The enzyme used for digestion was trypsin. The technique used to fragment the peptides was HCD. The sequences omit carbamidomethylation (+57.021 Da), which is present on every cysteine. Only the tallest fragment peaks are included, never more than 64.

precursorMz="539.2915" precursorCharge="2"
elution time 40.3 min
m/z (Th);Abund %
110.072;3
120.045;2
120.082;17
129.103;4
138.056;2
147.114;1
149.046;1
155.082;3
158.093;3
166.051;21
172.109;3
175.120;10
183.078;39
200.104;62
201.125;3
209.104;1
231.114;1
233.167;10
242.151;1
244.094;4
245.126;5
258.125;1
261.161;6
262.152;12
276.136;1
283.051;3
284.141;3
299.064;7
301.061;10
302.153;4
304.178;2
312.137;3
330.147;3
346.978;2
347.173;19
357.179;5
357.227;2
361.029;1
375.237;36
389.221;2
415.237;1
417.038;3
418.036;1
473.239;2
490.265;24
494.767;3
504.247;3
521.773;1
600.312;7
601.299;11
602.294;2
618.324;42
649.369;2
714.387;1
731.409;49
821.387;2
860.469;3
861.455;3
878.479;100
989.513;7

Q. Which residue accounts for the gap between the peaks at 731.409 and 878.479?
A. The two peaks differ by 147.070; this matches phenylalanine (F), residue mass 147.068.

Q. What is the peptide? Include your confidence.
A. AQFLQDISR
Match confidence: secure

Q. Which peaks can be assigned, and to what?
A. 120.082 is F immonium, 158.093 is y1-NH3, 172.109 is a2, 175.120 is y1, 183.078 is b2-NH3, 200.104 is b2, 201.125 is IS internal, 233.167 is FL-CO internal, 242.151 is LQ internal, 244.094 is QD internal, 245.126 is y2-NH3, 261.161 is FL internal, 262.152 is y2, 276.136 is QF internal, 330.147 is b3-NH3, 347.173 is b3, 357.179 is LQD internal, 357.227 is y3-H2O, 375.237 is y3, 389.221 is QFL internal, 473.239 is y4-NH3, 490.265 is y4, 494.767 is y8-H2O++, 504.247 is FLQD internal, 600.312 is y5-H2O, 601.299 is y5-NH3, 618.324 is y5, 714.387 is y6-NH3, 731.409 is y6, 860.469 is y7-H2O, 861.455 is y7-NH3, 878.479 is y7, 989.513 is y8-NH3

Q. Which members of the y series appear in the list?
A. y1, y2, y3, y4, y5, y6 and y7.

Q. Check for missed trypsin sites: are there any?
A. None present.

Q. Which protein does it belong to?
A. Dynein regulatory complex protein 10 (IQCD, Q96DY2), residues 209 to 217.

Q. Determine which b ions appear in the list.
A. b2 and b3.